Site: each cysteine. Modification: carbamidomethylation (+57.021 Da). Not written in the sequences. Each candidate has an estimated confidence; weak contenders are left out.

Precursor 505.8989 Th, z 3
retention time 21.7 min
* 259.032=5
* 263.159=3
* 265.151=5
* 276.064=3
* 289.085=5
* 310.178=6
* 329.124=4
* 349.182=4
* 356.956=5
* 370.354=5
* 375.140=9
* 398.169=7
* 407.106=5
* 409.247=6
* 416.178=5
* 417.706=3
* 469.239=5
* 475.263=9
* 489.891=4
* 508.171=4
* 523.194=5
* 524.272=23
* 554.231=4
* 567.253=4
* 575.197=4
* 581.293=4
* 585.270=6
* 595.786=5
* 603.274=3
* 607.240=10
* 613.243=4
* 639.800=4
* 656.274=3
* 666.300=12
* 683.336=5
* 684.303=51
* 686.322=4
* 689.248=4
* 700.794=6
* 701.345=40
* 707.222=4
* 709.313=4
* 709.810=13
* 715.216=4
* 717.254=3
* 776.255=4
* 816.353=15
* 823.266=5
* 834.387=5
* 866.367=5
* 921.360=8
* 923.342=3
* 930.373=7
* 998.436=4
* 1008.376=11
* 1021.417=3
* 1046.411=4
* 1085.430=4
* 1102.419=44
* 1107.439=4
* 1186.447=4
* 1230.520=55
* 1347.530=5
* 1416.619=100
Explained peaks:
310.178: y2 +YK
409.247: y3 +V
524.272: y4 +D
684.303: y5 +C
930.373: y7 +DM
523.194: y8(2+) +D
1102.419: y9 +G
1230.520: y10 +K
1416.619: y12 +SV
701.345: b7
1107.439: b10 +MCD
554.231: b10(2+)
666.300: y5-H2O
607.240: y10-NH3(2+)
683.336: b7-H2O
276.064: internal-CD
407.106: internal-DMC
416.178: internal-KGDD
Candidates: {"VSVKGDDMCDVYK": 0.99}
PTMs: only the fixed ones
Elemental formula: C63H102N16O23S2
Intensity explained: 62%
Bond coverage: 10 of 12
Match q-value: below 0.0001
Stretches of unproven order: S2-V3, Y12-K13

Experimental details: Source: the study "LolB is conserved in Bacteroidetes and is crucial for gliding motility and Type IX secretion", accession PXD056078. Organism: Flavobacterium johnsoniae. For digestion, trypsin was used. Mass spectrometer used: timsTOF Pro.